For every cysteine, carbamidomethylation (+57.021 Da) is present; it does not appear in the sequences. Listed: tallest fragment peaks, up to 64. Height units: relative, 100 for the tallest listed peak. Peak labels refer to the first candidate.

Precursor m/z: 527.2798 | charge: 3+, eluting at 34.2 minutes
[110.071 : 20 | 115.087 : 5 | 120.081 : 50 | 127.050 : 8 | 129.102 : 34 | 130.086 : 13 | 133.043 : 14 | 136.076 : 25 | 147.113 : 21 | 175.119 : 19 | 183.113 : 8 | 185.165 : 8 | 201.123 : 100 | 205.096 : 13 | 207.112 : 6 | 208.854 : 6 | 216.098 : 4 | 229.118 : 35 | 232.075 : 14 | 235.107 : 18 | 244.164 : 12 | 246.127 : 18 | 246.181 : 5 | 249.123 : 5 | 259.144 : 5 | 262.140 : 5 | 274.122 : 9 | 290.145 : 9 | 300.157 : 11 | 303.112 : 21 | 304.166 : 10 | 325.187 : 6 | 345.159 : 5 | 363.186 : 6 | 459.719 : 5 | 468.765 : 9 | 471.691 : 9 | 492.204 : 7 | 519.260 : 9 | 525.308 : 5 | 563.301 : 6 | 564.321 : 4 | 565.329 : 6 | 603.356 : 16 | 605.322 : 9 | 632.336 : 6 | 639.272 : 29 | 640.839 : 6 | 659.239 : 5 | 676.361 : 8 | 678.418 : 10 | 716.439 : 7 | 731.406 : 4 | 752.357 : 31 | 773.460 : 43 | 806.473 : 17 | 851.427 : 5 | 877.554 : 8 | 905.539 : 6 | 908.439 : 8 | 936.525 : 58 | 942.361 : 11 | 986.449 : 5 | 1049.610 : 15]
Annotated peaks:
- 175.119: y1
- 603.356: y5
- 716.439: y6
- 773.460: y7
- 936.525: y8
- 468.765: y8^2+
- 1049.610: y9
- 525.308: y9^2+
- 605.322: y10^2+
- 640.839: y11^2+
- 676.361: y12^2+
- 229.118: b2
- 300.157: b3
- 201.123: a2
- 232.075: AC internal
- 246.127: CI-28 internal
- 274.122: CI internal
- 303.112: AAC internal
- 345.159: ACI internal
- 133.043: C(cam) immonium
- 136.076: Y immonium
Sequence: DLAACIYGLSNVKR (near certain)
Mods: only the fixed ones
Formula: C68H114N20O21S
Precursor mass error: -0.8 ppm
Explained intensity: 49%
Order not fixed by the main ion series: D1-L2, S10-K13

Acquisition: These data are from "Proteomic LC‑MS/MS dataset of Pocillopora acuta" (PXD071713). This one is from Pocillopora acuta. Sample details: material: whole larvae (pool of 10); time: stage 4 settler. The proteins underwent trypsin digestion. Fragmentation: HCD; instrument: Q Exactive HF.